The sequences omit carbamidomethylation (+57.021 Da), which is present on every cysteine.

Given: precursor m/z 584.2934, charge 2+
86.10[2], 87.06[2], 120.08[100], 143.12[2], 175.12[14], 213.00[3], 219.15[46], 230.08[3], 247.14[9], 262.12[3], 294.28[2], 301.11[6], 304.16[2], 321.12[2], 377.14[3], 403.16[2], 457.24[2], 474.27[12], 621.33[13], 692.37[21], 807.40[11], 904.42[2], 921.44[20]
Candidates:
1. VFNDAFGIER [almost certain]
Mods: none; Share of listed intensity explained: 97%; Residues the ladder does not order: V1-F2, G7-I8
Peak identities: 120.08 -> imm. F, 219.15 -> a2, 692.37 -> y6, 921.44 -> y8, 175.12 -> y1, 621.33 -> y5, 474.27 -> y4, 807.40 -> y7, 247.14 -> b2, 301.11 -> internal-NDA, 377.14 -> internal-FND, 230.08 -> internal-ND, 262.12 -> internal-FN, 87.06 -> imm. N, 304.16 -> y2, 86.10 -> imm. L/I, 904.42 -> y8-NH3, 457.24 -> y4-NH3

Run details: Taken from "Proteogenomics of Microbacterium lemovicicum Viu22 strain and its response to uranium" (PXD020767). This sample is of Microbacterium sp. LEw-1055 origin. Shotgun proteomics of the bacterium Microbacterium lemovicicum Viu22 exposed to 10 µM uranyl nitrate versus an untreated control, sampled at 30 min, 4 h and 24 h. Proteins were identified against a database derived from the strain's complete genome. Experimental condition: strain: Viu22. The digest was prepared with trypsin. The spectra were recorded on Q Exactive HF.